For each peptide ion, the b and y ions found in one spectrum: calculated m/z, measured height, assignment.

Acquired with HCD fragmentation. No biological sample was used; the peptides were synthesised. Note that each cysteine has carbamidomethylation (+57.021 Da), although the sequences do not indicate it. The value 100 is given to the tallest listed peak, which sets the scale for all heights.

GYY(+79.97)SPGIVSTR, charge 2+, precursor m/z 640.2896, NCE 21
• 729.4254 100 y7
• 551.1537 64 b4
• 462.2671 63 y4
• 464.1217 54 b3
• 816.4574 45 y8
• 363.1987 40 y3
• 1059.4871 38 y9
• 818.3121 36 b7
• 917.3804 22 b8
• 221.0921 17 b2
• 632.3726 12 y6
• 530.2472 10 y9^2
• 611.7788 10 y10^2
• 365.2163 6 y7^2
• 276.1666 5 y2
• 575.3511 4 y5
• 648.2065 4 b5
• 175.1190 3 y1
• 705.2280 3 b6
• 1004.4125 2 b9
• 1105.4602 1 b10

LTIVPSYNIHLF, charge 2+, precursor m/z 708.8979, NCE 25
• 990.5043 100 y8
• 328.2231 29 b3
• 427.2915 25 b4
• 495.7558 25 y8^2
• 215.1390 15 b2
• 1089.5728 10 y9
• 545.2900 7 y9^2
• 416.2292 6 y3
• 1202.6569 4 y10
• 643.3562 2 y5
• 893.4516 2 y7
• 806.4196 1 y6

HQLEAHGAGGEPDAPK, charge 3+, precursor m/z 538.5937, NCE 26
• 650.2892 100 b13^2
• 244.1656 71 y2
• 544.2494 69 b11^2
• 898.4265 67 y10
• 685.8078 62 b14^2
• 358.6774 61 b6^2
• 387.1881 56 b7^2
• 738.8575 49 y15^2
• 315.2027 48 y3
• 770.3679 47 y8
• 674.8282 45 y14^2
• 579.2885 44 b5
• 422.7067 42 b8^2
• 527.2824 39 y5
• 266.1248 34 b2
• 553.7649 30 y12^2
• 508.2514 21 b4
• 518.2463 21 y11^2
• 841.4050 21 y9
• 451.2174 16 b9^2
• 147.1128 11 y1
• 1087.4916 9 b11
• 716.3475 8 b6
• 713.3464 7 y7
• 479.7281 6 b10^2
• 618.2862 3 y13^2
• 656.3250 3 y6
• 1035.4854 3 y11
• 379.2088 2 b3

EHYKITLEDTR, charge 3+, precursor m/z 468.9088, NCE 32
• 276.1666 100 y2
• 520.2361 41 y4
• 633.3203 24 y5
• 734.3679 19 y6
• 267.1088 18 b2
• 391.1936 17 y3
• 847.4520 10 y7
• 430.1721 9 b3
• 175.1190 7 y1
• 488.2771 4 y8^2
• 558.2671 3 b4
• 569.8088 3 y9^2
• 317.1638 2 y5^2
• 671.3511 2 b5
• 772.3988 1 b6

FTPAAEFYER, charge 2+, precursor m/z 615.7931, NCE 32
• 491.7351 100 y8^2
• 982.4629 75 y8
• 814.3730 65 y6
• 885.4101 50 y7
• 614.2933 23 y4
• 743.3359 23 y5
• 249.1234 17 b2
• 175.1190 10 y1
• 467.2249 7 y3
• 542.2589 3 y9^2
• 304.1616 2 y2
• 488.2504 2 b5

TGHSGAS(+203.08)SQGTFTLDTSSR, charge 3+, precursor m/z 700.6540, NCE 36
• 450.2307 100 y4
• 296.1353 71 b3
• 1084.5270 50 y10
• 383.1674 41 b4
• 565.2576 41 y5
• 779.3893 37 y7
• 678.3417 36 y6
• 926.4578 36 y8
• 511.2259 29 b6
• 1299.6176 29 y12
• 175.1190 25 y1
• 1212.5854 17 y11
• 349.1830 14 y3
• 440.1888 9 b5
• 971.4429 8 y17^2
• 1027.5055 8 y9
• 795.3681 6 y13^2
• 262.1510 5 y2